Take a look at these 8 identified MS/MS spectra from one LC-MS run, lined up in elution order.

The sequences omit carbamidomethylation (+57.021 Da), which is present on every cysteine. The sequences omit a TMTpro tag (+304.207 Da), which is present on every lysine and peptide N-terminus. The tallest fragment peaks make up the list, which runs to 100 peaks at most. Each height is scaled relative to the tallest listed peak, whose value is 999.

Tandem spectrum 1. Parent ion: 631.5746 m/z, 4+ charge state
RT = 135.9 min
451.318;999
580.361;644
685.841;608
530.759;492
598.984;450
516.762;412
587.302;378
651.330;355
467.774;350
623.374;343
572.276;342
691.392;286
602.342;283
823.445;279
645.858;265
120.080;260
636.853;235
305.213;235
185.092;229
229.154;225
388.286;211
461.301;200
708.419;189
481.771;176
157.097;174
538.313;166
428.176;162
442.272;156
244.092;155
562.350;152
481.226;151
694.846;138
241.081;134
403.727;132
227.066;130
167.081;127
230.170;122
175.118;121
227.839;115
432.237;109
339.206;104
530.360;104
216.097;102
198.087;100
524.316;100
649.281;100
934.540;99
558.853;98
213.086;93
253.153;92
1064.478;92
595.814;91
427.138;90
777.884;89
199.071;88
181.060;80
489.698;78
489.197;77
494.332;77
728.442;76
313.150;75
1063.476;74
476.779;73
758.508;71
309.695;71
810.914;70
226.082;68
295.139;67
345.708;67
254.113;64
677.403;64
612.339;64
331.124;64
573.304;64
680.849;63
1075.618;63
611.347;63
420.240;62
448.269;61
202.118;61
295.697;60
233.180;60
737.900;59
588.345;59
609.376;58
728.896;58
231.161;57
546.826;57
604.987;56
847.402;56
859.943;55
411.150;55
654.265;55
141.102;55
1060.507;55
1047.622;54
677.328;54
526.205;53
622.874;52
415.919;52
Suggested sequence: RFS[+79.9663]EGVLQSPSQDQEK [near certain]
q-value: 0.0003; Taxon: Homo sapiens; Neutral mass: 2522.269 Da
Peak identities:
m/z 120.080: Imm-F
m/z 157.097: int(GV)
m/z 167.081: int(SP-18)
m/z 185.092: int(SP)
m/z 198.087: int(QS-18)
m/z 216.097: int(QS)
m/z 231.161: b_1^2
m/z 244.092: int(QD)
m/z 295.139: int(QSP-18)
m/z 305.213: tag ion
m/z 313.150: int(QSP)
m/z 331.124: int(SQD)
m/z 339.206: b_3-98^2
m/z 345.708: y_3-18^2
m/z 403.727: b_4-98^2
m/z 428.176: int(PSQD)
m/z 432.237: b_5-98^2
m/z 451.318: y_1
m/z 481.226: b_5^2
m/z 481.771: b_6-98^2
m/z 530.759: b_6^2
m/z 538.313: b_7-98^2
m/z 562.350: y_2-18
m/z 580.361: y_2
m/z 587.302: b_7^2
m/z 602.342: b_8-98^2
m/z 645.858: b_9-98^2
m/z 651.330: b_8^2
m/z 677.403: b_3-98
m/z 685.841: b_9-18^2
m/z 691.392: y_3-17
m/z 694.846: b_9^2
m/z 708.419: y_3
m/z 737.900: b_11-98^2
m/z 777.884: b_11-18^2
m/z 823.445: y_4
m/z 1060.507: b_6
m/z 1075.618: b_7-98

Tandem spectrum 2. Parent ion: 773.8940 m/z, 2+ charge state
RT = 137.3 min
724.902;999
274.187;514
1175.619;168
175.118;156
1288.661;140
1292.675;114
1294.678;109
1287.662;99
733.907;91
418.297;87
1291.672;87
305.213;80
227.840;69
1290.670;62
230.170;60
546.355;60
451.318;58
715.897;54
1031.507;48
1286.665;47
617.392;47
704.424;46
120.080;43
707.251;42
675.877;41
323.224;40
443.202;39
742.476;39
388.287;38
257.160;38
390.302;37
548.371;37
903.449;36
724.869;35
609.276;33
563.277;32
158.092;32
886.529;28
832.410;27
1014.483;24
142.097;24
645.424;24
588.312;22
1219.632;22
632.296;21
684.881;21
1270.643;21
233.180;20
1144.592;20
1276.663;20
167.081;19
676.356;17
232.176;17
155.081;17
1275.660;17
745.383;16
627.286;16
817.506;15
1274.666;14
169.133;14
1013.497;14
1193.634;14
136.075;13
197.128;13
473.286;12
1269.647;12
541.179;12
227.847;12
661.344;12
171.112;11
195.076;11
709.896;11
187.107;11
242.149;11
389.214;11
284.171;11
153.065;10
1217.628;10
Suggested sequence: LQASLS[+79.9663]SSDVR [very likely]
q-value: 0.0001; Taxon: Homo sapiens; Neutral mass: 1545.773 Da
Peak identities:
m/z 158.092: y_1-17
m/z 175.118: y_1
m/z 257.160: y_2-17
m/z 274.187: y_2
m/z 305.213: tag ion
m/z 389.214: y_3
m/z 390.302: a_1
m/z 418.297: b_1
m/z 546.355: b_2
m/z 563.277: y_5
m/z 617.392: b_3
m/z 632.296: y_6-98
m/z 704.424: b_4
m/z 724.902: precursor-98^2
m/z 745.383: y_7-98
m/z 817.506: b_5
m/z 832.410: y_8-98
m/z 886.529: b_6-98
m/z 903.449: y_9-98
m/z 1031.507: y_10-98
m/z 1175.619: b_9-98

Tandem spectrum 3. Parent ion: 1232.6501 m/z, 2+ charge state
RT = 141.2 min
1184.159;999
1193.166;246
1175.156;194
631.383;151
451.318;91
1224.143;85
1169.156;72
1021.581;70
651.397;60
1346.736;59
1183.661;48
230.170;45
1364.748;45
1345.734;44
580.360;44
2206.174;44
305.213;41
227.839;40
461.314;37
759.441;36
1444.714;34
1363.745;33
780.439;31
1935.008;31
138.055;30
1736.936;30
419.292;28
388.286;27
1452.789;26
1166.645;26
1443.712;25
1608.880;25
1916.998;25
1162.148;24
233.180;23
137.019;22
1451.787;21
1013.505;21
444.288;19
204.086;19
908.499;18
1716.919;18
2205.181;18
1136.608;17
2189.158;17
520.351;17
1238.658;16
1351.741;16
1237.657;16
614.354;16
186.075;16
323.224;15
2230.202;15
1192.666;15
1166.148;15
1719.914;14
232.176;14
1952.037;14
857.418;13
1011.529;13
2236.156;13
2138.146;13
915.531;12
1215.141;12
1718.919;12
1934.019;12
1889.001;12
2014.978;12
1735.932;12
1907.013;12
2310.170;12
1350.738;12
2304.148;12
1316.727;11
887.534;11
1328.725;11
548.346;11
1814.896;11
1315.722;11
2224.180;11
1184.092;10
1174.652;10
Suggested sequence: RST[+79.9663]QGVTLTDLQEAEK [very likely]; or RS[+79.9663]TQGVTLTDLQEAEK [long shot]
Localization is not certain.
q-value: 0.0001; Taxon: Homo sapiens; Neutral mass: 2463.286 Da
Peak identities under the best match:
m/z 305.213: tag ion
m/z 451.318: y_1
m/z 461.314: b_1
m/z 520.351: a_2
m/z 548.346: b_2
m/z 580.360: y_2
m/z 631.383: b_3-98
m/z 651.397: y_3
m/z 759.441: b_4-98
m/z 780.439: y_4
m/z 857.418: b_4
m/z 908.499: y_5
m/z 915.531: b_6-98
m/z 1013.505: b_6
m/z 1021.581: y_6
m/z 1136.608: y_7
m/z 1183.661: precursor-98^2
m/z 1224.143: precursor-17^2
m/z 1237.657: y_8
m/z 1238.658: y_8 isotope
m/z 1345.734: b_10-98
m/z 1346.736: b_10-98 isotope
m/z 1350.738: y_9
m/z 1351.741: y_9 isotope
m/z 1443.712: b_10
m/z 1444.714: b_10 isotope
m/z 1451.787: y_10
m/z 1452.789: y_10 isotope
m/z 1718.919: y_13-17
m/z 1719.914: y_13-17 isotope
m/z 1735.932: y_13

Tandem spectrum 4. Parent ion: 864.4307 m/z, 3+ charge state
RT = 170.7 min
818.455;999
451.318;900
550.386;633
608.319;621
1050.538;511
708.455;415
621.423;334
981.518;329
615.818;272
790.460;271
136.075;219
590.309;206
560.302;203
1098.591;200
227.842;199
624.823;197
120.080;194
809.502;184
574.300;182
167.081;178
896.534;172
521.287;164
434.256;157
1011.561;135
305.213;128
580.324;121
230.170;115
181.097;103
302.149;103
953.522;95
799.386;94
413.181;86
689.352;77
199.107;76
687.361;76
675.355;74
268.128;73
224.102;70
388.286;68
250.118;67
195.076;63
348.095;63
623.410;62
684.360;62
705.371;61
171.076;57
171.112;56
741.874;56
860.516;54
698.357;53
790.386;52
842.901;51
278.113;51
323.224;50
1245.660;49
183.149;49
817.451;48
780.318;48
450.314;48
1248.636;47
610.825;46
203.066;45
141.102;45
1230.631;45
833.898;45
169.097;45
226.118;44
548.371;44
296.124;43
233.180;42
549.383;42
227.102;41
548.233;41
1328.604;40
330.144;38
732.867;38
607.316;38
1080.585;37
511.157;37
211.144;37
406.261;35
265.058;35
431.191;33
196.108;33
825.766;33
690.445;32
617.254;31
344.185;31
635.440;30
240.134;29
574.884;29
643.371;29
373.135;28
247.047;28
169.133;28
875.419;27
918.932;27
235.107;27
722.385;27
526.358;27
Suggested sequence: ESSPLYS[+79.9663]PTFSDSTSAVK [near certain]
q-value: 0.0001; Taxon: Homo sapiens; Neutral mass: 2590.270 Da
Peak identities:
m/z 120.080: Imm-F
m/z 136.075: Imm-Y
m/z 171.112: int(AV)
m/z 181.097: int(PT-18)
m/z 183.149: int(PL-28)
m/z 199.107: int(PT)
m/z 203.066: int(SD)
m/z 211.144: int(PL)
m/z 235.107: int(FS)
m/z 247.047: int(S[+79.9663]P-18)
m/z 265.058: int(S[+79.9663]P)
m/z 305.213: tag ion
m/z 406.261: a_1
m/z 434.256: b_1
m/z 451.318: y_1
m/z 521.287: b_2
m/z 548.233: int(PTFSD)
m/z 550.386: y_2
m/z 580.324: a_3
m/z 590.309: b_3-18
m/z 608.319: b_3
m/z 621.423: y_3
m/z 687.361: b_4-18
m/z 690.445: y_4-18
m/z 705.371: b_4
m/z 708.455: y_4
m/z 722.385: y_11^2
m/z 790.460: a_5
m/z 809.502: y_5
m/z 818.455: b_5
m/z 896.534: y_6
m/z 953.522: a_6
m/z 981.518: b_6
m/z 1011.561: y_7
m/z 1050.538: b_7-98
m/z 1080.585: y_8-18
m/z 1098.591: y_8
m/z 1245.660: y_9
m/z 1248.636: b_9-98
m/z 1328.604: b_9-18

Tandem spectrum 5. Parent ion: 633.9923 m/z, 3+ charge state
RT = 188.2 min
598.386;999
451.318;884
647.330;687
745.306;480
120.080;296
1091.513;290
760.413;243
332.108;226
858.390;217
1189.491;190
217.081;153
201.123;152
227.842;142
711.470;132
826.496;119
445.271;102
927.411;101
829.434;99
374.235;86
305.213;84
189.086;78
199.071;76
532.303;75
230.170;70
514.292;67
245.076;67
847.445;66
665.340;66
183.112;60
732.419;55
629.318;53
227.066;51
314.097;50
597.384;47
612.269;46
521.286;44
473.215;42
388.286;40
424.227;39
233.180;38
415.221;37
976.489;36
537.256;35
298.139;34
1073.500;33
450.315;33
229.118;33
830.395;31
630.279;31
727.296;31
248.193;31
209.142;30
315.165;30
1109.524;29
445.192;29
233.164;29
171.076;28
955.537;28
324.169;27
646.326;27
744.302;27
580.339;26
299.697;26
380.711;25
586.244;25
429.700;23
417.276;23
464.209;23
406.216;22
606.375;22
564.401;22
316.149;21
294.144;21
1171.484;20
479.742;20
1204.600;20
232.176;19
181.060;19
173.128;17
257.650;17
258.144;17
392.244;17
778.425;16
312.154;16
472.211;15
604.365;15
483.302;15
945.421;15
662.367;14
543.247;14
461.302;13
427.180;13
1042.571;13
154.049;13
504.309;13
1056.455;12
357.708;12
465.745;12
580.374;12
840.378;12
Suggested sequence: S[+79.9663]ASDLSEDLFK [near certain]
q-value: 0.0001; Taxon: Homo sapiens; Neutral mass: 1898.955 Da
Peak identities:
m/z 120.080: Imm-F
m/z 173.128: int(LS-28)
m/z 183.112: int(LS-18)
m/z 189.086: int(SE-28)
m/z 199.071: int(SE-18)
m/z 201.123: int(LS)
m/z 217.081: int(SE)
m/z 227.066: int(ED-18)
m/z 229.118: int(DL)
m/z 245.076: int(ED)
m/z 298.139: int(SDL-18)
m/z 299.697: y_2^2
m/z 305.213: tag ion
m/z 314.097: int(SED-18)
m/z 316.149: int(SDL)
m/z 332.108: int(SED)
m/z 445.192: int(DLSE)
m/z 445.271: b_2-98
m/z 451.318: y_1
m/z 472.211: b_1
m/z 532.303: b_3-98
m/z 543.247: b_2
m/z 580.374: y_2-18
m/z 598.386: y_2
m/z 612.269: b_3-18
m/z 630.279: b_3
m/z 647.330: b_4-98
m/z 711.470: y_3
m/z 727.296: b_4-18
m/z 745.306: b_4
m/z 760.413: b_5-98
m/z 826.496: y_4
m/z 830.395: a_5
m/z 840.378: b_5-18
m/z 847.445: b_6-98
m/z 858.390: b_5
m/z 927.411: b_6-18
m/z 945.421: b_6
m/z 955.537: y_5
m/z 976.489: b_7-98
m/z 1042.571: y_6
m/z 1056.455: b_7-18
m/z 1091.513: b_8-98
m/z 1171.484: b_8-18
m/z 1189.491: b_8
m/z 1204.600: b_9-98

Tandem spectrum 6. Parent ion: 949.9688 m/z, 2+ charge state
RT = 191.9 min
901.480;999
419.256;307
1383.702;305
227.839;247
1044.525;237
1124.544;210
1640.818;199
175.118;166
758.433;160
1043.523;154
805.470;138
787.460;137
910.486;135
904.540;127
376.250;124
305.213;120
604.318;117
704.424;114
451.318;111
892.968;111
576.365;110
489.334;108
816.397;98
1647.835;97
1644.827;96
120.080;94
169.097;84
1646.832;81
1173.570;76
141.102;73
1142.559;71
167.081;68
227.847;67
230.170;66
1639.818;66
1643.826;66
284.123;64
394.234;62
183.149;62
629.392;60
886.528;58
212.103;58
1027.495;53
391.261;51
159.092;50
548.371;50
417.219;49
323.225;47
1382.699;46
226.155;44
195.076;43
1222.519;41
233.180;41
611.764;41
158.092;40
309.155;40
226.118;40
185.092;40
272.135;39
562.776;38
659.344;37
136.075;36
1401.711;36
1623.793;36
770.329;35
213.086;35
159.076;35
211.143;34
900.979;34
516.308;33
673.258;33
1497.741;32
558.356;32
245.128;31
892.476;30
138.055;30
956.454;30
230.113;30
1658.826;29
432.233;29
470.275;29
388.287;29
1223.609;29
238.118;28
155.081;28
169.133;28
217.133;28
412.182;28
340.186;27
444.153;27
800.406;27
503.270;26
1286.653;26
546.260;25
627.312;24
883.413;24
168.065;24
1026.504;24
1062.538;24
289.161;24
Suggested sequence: NPLEPFAS[+79.9663]LEQNR [near certain]
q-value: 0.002; Taxon: Homo sapiens; Neutral mass: 1897.923 Da
Peak identities:
m/z 120.080: Imm-F
m/z 158.092: y_1-17
m/z 175.118: y_1
m/z 272.135: y_2-17
m/z 289.161: y_2
m/z 305.213: tag ion
m/z 391.261: a_1
m/z 417.219: y_3
m/z 419.256: b_1
m/z 516.308: b_2
m/z 546.260: y_4
m/z 629.392: b_3
m/z 659.344: y_5
m/z 758.433: b_4
m/z 900.979: precursor-98^2
m/z 1043.523: y_9-98
m/z 1382.699: y_12-98

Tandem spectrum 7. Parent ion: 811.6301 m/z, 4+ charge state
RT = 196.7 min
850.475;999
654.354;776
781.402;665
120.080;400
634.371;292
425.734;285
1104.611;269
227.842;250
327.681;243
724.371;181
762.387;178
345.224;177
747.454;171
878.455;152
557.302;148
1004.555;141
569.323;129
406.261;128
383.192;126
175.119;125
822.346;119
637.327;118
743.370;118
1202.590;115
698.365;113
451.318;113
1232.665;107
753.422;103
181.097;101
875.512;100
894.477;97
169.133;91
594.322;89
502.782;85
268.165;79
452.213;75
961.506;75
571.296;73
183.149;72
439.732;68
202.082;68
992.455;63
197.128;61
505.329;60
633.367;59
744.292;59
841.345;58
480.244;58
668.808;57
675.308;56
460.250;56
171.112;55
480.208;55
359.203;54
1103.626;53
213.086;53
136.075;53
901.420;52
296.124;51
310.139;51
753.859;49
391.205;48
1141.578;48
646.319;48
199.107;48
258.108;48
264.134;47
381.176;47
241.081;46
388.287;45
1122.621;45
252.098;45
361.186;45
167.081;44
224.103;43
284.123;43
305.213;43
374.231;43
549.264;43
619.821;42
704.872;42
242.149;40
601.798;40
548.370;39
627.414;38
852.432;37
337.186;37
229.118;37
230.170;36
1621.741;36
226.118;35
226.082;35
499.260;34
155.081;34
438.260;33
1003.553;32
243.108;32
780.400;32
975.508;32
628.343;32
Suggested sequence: TYET[+79.9663]PPPS[+79.9663]PGLDPTFSNQPVPPDAVR [near certain]
Taxon: Homo sapiens; Neutral mass: 3242.491 Da
Peak identities:
m/z 120.080: Imm-F
m/z 136.075: Imm-Y
m/z 155.081: int(PG)
m/z 169.133: int(PV-28)
m/z 171.112: int(GL)
m/z 175.119: y_1
m/z 181.097: int(PT-18)
m/z 197.128: int(PV)
m/z 199.107: int(PT)
m/z 202.082: int(SN)
m/z 213.086: int(DP)
m/z 226.118: int(QP)
m/z 229.118: int(LD)
m/z 243.108: int(NQ)
m/z 268.165: int(PGL)
m/z 284.123: int(PDA)
m/z 305.213: tag ion
m/z 310.139: int(PPD)
m/z 327.681: y_6^2
m/z 345.224: y_3
m/z 381.176: int(PPDA)
m/z 383.192: int(PGLD)
m/z 406.261: b_1
m/z 460.250: y_4
m/z 480.244: int(PGLDP)
m/z 557.302: y_5
m/z 569.323: b_2
m/z 637.327: y_6-17
m/z 654.354: y_6
m/z 675.308: int(PTFSNQ)
m/z 698.365: b_3
m/z 753.422: y_7
m/z 781.402: b_4-98
m/z 850.475: y_8
m/z 878.455: b_5-98
m/z 961.506: y_9-17
m/z 975.508: b_6-98
m/z 1621.741: b_12-98

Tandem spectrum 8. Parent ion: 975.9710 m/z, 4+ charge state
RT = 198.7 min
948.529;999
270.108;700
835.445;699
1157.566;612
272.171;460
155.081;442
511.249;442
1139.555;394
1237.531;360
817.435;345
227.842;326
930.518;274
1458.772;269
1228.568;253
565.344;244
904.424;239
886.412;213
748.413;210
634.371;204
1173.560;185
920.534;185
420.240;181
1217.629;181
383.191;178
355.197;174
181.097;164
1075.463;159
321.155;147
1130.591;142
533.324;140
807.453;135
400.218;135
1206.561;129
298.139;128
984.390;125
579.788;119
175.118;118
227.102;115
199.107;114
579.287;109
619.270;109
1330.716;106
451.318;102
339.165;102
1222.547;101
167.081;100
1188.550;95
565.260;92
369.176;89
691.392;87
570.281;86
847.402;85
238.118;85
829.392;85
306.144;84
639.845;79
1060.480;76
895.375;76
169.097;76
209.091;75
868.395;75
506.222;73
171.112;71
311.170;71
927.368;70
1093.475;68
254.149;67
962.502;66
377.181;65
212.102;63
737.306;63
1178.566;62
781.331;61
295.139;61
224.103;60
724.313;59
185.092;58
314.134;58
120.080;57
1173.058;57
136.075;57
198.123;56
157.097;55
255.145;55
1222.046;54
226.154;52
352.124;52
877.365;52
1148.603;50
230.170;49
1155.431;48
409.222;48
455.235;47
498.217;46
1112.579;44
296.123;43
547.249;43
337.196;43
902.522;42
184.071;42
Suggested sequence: DLTGGSLPGDLQPGPSPESEGGPTLPGVGPNYNS[+79.9663]PR [very likely]
Taxon: Homo sapiens; Neutral mass: 3899.855 Da
Peak identities:
m/z 136.075: Imm-Y
m/z 155.081: int(PG)
m/z 157.097: int(GV)
m/z 167.081: int(PS-18)
m/z 171.112: int(PT-28)
m/z 175.118: y_1
m/z 181.097: int(PT-18)
m/z 185.092: int(PS)
m/z 199.107: int(PT)
m/z 209.091: int(PE-18)
m/z 212.102: int(PN)
m/z 227.102: int(PE)
m/z 254.149: int(PGV)
m/z 255.145: y_2-17
m/z 270.108: int(PGD)
m/z 272.171: y_2
m/z 296.123: int(SPE-18)
m/z 311.170: int(PGVG)
m/z 314.134: int(SPE)
m/z 339.165: int(PGPS)
m/z 355.197: int(GSLP)
m/z 383.191: int(LPGD)
m/z 420.240: b_1
m/z 455.235: y_4-98
m/z 498.217: int(PSPES)
m/z 511.249: int(PGDLQ)
m/z 533.324: b_2
m/z 565.260: int(PGPSPE)
m/z 570.281: y_11-98^2
m/z 619.270: y_11^2
m/z 634.371: b_3
m/z 691.392: b_4
m/z 748.413: b_5
m/z 807.453: a_6
m/z 817.435: b_6-18
m/z 829.392: y_7-98
m/z 835.445: b_6
m/z 886.412: y_8-98
m/z 920.534: a_7
m/z 927.368: y_7
m/z 930.518: b_7-18
m/z 948.529: b_7
m/z 984.390: y_8
m/z 1139.555: y_11-98
m/z 1173.058: y_24-98^2
m/z 1217.629: b_10
m/z 1222.046: y_24^2
m/z 1222.547: y_24^2 isotope
m/z 1237.531: y_11
m/z 1330.716: b_11
m/z 1458.772: b_12

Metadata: The sample under study is from Homo sapiens. Sample details: method: TMTpro 18-plex, Orbitrap HCD MS2. Enzymatic digestion was performed using trypsin. Fragmentation technique: HCD.